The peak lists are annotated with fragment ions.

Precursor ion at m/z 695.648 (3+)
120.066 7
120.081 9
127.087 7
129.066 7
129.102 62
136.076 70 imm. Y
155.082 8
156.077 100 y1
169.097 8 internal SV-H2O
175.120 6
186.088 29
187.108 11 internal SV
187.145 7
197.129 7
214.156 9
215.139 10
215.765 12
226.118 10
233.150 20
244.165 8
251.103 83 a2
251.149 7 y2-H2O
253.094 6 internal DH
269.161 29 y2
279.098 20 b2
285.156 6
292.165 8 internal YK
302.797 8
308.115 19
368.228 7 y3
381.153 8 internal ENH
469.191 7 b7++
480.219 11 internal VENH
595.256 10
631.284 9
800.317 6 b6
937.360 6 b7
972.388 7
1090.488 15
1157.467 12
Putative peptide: DYYKDDHSVDVENHVIH [probable]
Modifications: none
Theoretical neutral mass: 2083.9235 Da
Matched intensity: 56%
Bond coverage: 6 of 16
Neutral mass: 2083.922 Da
Cleavage: one end was not made by the enzyme
Residues whose order the peaks leave open: D1-Y2, Y3-D6, S8-H14

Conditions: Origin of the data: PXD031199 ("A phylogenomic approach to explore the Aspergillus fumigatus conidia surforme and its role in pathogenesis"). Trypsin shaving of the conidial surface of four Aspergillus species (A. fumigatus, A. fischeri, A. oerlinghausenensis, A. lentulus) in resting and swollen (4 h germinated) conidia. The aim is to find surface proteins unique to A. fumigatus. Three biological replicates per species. Sample conditions: material: conidial surface peptides (trypsin shaving); medium: potato dextrose agar. Cleavage enzyme: trypsin. Instrument of acquisition: Q Exactive HF.